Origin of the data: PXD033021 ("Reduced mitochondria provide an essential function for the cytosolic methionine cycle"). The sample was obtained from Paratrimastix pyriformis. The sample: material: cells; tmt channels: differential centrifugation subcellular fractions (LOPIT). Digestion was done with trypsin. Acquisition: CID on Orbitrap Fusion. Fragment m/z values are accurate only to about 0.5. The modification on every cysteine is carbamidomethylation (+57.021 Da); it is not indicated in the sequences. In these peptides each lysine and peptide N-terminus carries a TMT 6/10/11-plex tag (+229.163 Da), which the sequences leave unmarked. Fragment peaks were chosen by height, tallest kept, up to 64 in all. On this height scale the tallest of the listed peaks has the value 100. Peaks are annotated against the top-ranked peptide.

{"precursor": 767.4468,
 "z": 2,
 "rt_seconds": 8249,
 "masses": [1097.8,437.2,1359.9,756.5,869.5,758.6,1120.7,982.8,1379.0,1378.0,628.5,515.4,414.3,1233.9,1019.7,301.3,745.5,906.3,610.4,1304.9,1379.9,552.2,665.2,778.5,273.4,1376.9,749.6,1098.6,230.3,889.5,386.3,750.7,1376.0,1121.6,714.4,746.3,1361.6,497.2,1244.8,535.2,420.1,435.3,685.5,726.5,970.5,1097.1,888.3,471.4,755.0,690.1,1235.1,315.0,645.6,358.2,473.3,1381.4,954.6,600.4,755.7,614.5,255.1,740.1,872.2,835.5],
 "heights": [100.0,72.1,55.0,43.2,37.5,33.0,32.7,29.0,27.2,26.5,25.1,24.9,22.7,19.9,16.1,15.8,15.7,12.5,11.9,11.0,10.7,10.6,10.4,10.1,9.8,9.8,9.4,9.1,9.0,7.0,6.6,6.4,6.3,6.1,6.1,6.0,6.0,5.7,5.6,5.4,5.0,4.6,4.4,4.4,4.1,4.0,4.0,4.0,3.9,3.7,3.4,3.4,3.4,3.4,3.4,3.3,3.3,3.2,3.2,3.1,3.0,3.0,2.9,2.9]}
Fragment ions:
* 437.2 = y3
* 552.2 = y4
* 665.2 = y5
* 778.5 = y6
* 906.3 = y7
* 1019.7 = y8
* 1120.7 = y9
* 1233.9 = y10
* 301.3 = b1
* 414.3 = b2
* 515.4 = b3
* 628.5 = b4
* 756.5 = b5
* 869.5 = b6
* 982.8 = b7
* 1097.8 = b8
* 1244.8 = b9
* 1359.9 = b10
* 420.1 = y3-NH3
* 535.2 = y4-NH3
* 889.5 = y7-NH3
* 497.2 = b3-H2O
* 610.4 = b4-H2O
* 273.4 = a1
* 386.3 = a2
* 600.4 = a4
* 758.6 = prec-H2O²⁺
* 1098.6 = b8 isotope
* 1121.6 = y9 isotope
Match: ALTIQLIDFDR
Match confidence: confident, 99%
Theoretical neutral mass: 1532.8765 Da; Bonds covered: 10 of 10; Protein: Protein kinase domain-containing protein (PAPYR_5053, A0ABQ8UNV1); Position in protein: 294-304; Protein's organism: Paratrimastix pyriformis; Observed mass: 1532.879 Da; Order not fixed by the main ion series: none